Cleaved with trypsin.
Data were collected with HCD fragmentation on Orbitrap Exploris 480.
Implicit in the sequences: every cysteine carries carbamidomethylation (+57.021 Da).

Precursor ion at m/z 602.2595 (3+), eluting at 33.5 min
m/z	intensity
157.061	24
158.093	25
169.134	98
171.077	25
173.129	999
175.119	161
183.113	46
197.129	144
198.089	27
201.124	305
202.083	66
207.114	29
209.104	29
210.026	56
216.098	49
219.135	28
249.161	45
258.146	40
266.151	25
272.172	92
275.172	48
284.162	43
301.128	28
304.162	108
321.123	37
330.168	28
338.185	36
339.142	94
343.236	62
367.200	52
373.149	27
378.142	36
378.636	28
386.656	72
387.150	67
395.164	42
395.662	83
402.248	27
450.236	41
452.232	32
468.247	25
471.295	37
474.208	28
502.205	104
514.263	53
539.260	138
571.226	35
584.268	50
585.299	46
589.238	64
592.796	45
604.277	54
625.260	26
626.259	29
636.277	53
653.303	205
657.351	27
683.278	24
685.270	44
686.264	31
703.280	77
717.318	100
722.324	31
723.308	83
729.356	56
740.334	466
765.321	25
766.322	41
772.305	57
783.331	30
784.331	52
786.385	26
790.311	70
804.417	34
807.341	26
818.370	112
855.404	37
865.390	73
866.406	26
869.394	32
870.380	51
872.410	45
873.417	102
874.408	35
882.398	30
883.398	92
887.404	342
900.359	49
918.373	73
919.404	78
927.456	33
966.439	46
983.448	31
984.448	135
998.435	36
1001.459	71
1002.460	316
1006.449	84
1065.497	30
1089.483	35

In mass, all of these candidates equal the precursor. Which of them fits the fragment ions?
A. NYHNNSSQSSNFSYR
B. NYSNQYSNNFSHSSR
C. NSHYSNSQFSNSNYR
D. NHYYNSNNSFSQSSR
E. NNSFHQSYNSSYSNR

C, sequence NSHYSNSQFSNSNYR.

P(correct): 0.99
Fragment assignments: [(158.093, "y1-NH3"), (175.119, "y1"), (202.083, "b2"), (338.185, "y2"), (339.142, "b3"), (386.656, "b7-H2O²⁺"), (387.150, "b7-NH3²⁺"), (395.662, "b7²⁺"), (474.208, "a4"), (502.205, "b4"), (539.260, "y4"), (571.226, "b5-H2O"), (589.238, "b5"), (636.277, "y5-NH3"), (653.303, "y5"), (685.270, "b6-H2O"), (703.280, "b6"), (722.324, "y6-H2O"), (723.308, "y6-NH3"), (740.334, "y6"), (772.305, "b7-H2O"), (790.311, "b7"), (869.394, "y7-H2O"), (870.380, "y7-NH3"), (887.404, "y7"), (900.359, "b8-H2O"), (918.373, "b8"), (998.435, "y8-NH3")]